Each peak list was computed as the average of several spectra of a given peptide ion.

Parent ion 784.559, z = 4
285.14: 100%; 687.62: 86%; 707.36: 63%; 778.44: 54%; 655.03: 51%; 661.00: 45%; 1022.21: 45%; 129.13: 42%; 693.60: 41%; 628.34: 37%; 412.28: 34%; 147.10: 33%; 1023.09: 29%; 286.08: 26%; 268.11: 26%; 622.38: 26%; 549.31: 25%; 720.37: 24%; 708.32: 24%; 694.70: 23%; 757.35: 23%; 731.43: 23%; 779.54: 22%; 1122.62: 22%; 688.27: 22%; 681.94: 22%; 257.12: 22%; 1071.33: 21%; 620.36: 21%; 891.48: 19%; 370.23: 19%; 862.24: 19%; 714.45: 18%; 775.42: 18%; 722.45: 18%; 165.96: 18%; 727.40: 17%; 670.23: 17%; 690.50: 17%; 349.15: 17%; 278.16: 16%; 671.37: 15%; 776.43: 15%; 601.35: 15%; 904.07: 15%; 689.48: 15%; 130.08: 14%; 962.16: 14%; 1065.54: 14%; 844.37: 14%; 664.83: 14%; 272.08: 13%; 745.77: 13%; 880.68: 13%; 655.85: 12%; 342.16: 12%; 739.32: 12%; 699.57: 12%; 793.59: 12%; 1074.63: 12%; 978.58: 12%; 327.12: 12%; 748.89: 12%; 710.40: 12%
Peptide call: FHGGDSSSSSS[+79.9663]DS[+79.9663]DDEKKGSSLASAAEAMK
ID confidence: unlikely, 25%
Alternative assignments: FHGGDSSSSS[+79.9663]SDS[+79.9663]DDEKKGSSLASAAEAMK (unlikely, 20%); FHGGDSSSS[+79.9663]SSDS[+79.9663]DDEKKGSSLASAAEAMK (unlikely, 5%); FHGGDSSSSS[+79.9663]S[+79.9663]DSDDEKKGSSLASAAEAMK (unlikely, 5%); something unlisted (possible, 45%)
Assignments (top candidate):
mz,ion
129.13,y1-H2O
147.10,y1
257.12,a2
278.16,y2
285.14,b2
342.16,b3
349.15,y3
549.31,y5
601.35,b6
620.36,y6
670.23,b7-H2O
687.62,b20-H3PO4+++
688.27,b7
707.36,y7
757.35,b8-H2O or b14++
775.42,b8
778.44,y8
779.54,y8 iso1
844.37,b9-H2O
891.48,y9
904.07,y18-H3PO4++
978.58,y10
1065.54,y11
1122.62,y12

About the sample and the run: Taxon: Zea mays. Fragmentation was carried out by HCD. Fragment masses are of low resolution, good to about 0.5 m/z.